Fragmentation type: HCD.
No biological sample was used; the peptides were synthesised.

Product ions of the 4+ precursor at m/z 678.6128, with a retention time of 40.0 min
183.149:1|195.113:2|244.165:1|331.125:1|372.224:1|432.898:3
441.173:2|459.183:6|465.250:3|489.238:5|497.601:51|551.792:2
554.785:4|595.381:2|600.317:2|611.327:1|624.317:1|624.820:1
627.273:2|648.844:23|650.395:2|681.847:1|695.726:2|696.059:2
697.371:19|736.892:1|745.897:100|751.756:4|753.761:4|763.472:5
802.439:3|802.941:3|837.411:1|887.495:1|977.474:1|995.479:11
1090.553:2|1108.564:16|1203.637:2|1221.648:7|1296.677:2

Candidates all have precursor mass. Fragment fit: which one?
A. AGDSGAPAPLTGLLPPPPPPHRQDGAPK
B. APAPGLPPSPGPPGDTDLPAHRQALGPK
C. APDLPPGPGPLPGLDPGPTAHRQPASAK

It is A, AGDSGAPAPLTGLLPPPPPPHRQDGAPK.

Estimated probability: 0.99
Peaks accounted for:
m/z 195.113: PP internal
m/z 244.165: y2
m/z 331.125: b4
m/z 372.224: y4
m/z 432.898: y12³⁺
m/z 441.173: b6-H2O
m/z 459.183: b6
m/z 465.250: y13³⁺
m/z 497.601: y14³⁺
m/z 551.792: y10²⁺
m/z 595.381: PLTGLL internal
m/z 600.317: y11²⁺
m/z 627.273: b8
m/z 648.844: y12²⁺
m/z 695.726: y20³⁺
m/z 696.059: y20³⁺ 13C
m/z 697.371: y13²⁺
m/z 736.892: y14-H2O²⁺
m/z 745.897: y14²⁺
m/z 751.756: y22³⁺
m/z 802.439: y15²⁺
m/z 802.941: y15²⁺ 13C
m/z 837.411: b10
m/z 887.495: y17²⁺
m/z 977.474: b12-H2O
m/z 995.479: b12
m/z 1090.553: b13-H2O
m/z 1108.564: b13
m/z 1203.637: b14-H2O
m/z 1221.648: b14
m/z 1296.677: y12